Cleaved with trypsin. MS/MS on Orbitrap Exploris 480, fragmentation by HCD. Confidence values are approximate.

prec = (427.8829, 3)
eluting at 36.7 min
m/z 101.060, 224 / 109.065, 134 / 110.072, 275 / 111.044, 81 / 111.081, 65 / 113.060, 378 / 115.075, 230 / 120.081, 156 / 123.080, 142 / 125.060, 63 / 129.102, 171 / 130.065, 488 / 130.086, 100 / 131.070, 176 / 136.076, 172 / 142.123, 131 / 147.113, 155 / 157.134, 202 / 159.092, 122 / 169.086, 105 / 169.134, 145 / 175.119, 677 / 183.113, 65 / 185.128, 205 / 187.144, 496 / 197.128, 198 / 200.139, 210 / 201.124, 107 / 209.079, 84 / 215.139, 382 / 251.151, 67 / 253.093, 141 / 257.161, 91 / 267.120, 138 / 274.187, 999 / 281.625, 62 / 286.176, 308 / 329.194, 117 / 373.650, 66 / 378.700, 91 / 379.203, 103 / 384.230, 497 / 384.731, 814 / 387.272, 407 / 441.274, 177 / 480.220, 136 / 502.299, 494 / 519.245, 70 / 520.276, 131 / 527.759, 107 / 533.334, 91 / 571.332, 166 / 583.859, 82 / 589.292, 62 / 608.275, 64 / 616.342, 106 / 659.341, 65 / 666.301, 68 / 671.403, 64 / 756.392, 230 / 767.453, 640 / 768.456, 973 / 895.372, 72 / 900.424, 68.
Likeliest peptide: NIHDWNDLVR
P(correct): 99%
Molecular formula: C56H84N18O17
Mass error: +0.5 ppm
Bond coverage: 7 of 9
Measured neutral mass: 1280.627 Da
Residues the ladder does not order: N1-I2, H3-D4
Annotated peaks: 110.072: imm(H), 159.092: imm(W), 175.119: y1, 200.139: a2, 257.161: y2-NH3, 274.187: y2, 387.272: y3, 480.220: b4, 502.299: y4, 519.245: y8-NH3^2, 527.759: y8^2, 616.342: y5, 666.301: b5, 895.372: b7, 900.424: y7-NH3